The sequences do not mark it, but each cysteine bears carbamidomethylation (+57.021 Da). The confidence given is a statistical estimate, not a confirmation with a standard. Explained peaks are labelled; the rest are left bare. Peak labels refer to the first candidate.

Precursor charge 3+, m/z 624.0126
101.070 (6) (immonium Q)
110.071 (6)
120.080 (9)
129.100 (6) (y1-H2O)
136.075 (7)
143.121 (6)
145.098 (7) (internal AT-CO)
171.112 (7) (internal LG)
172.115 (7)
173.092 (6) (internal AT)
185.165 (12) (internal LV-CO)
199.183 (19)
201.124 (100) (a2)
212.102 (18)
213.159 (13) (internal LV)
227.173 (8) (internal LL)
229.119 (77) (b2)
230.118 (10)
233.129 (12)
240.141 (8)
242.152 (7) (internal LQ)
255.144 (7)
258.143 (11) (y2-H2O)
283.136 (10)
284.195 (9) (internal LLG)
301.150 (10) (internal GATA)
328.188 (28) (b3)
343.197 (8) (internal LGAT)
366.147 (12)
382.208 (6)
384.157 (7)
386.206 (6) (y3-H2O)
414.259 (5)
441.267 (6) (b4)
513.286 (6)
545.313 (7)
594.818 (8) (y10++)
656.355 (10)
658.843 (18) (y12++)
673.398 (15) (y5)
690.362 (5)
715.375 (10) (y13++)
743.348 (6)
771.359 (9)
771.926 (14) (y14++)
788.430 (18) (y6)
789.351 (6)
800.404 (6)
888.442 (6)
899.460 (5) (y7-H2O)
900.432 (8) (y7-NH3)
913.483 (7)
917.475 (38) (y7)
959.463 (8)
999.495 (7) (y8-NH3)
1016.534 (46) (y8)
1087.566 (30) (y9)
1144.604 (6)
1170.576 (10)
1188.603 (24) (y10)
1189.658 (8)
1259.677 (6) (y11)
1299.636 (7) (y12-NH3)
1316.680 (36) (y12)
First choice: DLVLLGATAVEDRLQEK
Est. probability: 99%
Not ruled out: none in contention
Modified residues: none | Molecular formula: C81H140N22O28 | Calculated mass: 1869.0207 Da | Error: -2.5 ppm | Backbone bonds with an ion: 11 of 16 | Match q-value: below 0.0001 | Protein match: Phospholipid-transporting ATPase (ATP11A, A0A5F9D9P4) | Residues the ladder does not order: D1-L2, R13-K17

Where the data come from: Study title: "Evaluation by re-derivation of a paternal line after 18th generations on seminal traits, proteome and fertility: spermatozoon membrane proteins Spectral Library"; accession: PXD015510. Sampled organism(s): Oryctolagus cuniculus cuniculus. Sample conditions: strain: paternal line R; material: spermatozoa. Peptides were produced with trypsin as the protease. What were the spectra measured on? TripleTOF 5600.